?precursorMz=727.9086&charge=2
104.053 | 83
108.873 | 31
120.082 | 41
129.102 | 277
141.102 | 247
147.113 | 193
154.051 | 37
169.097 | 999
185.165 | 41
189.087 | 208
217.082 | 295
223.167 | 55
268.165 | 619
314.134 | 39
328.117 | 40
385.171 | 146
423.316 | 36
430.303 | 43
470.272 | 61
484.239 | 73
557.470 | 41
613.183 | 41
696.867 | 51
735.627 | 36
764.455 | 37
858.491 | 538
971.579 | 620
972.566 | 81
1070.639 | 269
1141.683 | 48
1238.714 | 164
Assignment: SEPAVIEGLEGILK
Estimated probability: 0.99
Close rivals: none in contention
PTMs: none | Chemical formula: C65H111N15O22 | Calculated mass: 1453.8028 Da | Mass error: -0.1 ppm | Organism: Nitrososphaera viennensis
Labelled peaks: 129.10 is y1-H2O; 141.10 is internal-PA-CO; 147.11 is y1; 169.10 is internal-PA; 189.09 is a2; 217.08 is b2; 268.17 is internal-PAV; 314.13 is b3; 385.17 is b4; 430.30 is y4; 484.24 is b5; 858.49 is y8; 971.58 is y9; 1070.64 is y10; 1141.68 is y11

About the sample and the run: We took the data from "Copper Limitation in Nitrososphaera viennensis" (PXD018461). Sample: Nitrososphaera viennensis EN76. Recorded for this sample: strain: EN76; material: cells; treatment: copper limitation (TETA chelator); time: 13 days; extract: TRIzol protein extract. enzyme=trypsin. The instrument in this experiment was Q Exactive Plus. Note that fragments of known charge are reported as if singly charged.